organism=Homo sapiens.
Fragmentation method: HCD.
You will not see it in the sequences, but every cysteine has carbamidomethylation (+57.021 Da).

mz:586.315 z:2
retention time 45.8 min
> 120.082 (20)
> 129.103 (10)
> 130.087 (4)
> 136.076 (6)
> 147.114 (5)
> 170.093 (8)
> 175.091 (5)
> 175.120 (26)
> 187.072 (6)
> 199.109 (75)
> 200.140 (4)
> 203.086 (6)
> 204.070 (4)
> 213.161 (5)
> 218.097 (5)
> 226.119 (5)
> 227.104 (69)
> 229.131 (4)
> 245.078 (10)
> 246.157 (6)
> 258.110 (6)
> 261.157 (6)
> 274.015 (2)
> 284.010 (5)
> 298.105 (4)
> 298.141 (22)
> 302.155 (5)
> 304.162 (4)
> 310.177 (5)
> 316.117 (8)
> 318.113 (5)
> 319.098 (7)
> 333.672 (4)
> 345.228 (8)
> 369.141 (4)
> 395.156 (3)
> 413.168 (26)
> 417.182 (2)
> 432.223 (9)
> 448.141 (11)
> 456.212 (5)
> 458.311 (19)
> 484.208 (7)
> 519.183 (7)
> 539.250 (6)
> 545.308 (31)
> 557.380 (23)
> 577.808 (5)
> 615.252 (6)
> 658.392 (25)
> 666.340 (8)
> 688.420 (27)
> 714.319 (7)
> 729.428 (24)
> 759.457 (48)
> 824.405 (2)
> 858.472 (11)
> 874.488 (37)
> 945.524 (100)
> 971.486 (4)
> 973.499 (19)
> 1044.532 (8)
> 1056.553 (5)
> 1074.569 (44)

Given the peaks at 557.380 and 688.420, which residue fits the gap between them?
Between the peaks lies a gap of 131.040, matching methionine (M), for which the residue mass is 131.040.

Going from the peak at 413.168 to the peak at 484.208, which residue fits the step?
A difference of 71.040 is observed; it matches alanine (A), residue mass 71.037.

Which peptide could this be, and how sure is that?
PQ[Deamidated]ADAMVLVAR [0.99]

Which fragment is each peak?
175.091 (int(AM-CO)) | 175.120 (y1) | 187.072 (int(AD)) | 199.109 (a2) | 203.086 (int(AM)) | 213.161 (int(VL)) | 227.104 (b2) | 229.131 (y2-NH3) | 246.157 (y2) | 258.110 (int(ADA)) | 298.141 (b3) | 302.155 (int(AMV)) | 316.117 (int(Q[Deamidated]AD)) | 318.113 (int(DAM)) | 345.228 (y3) | 395.156 (b4-H2O) | 413.168 (b4) | 417.182 (int(DAMV)) | 456.212 (a5) | 458.311 (y4) | 484.208 (b5) | 557.380 (y5) | 615.252 (b6) | 688.420 (y6) | 714.319 (b7) | 759.457 (y7) | 874.488 (y8) | 945.524 (y9) | 1056.553 (y10-H2O) | 1074.569 (y10)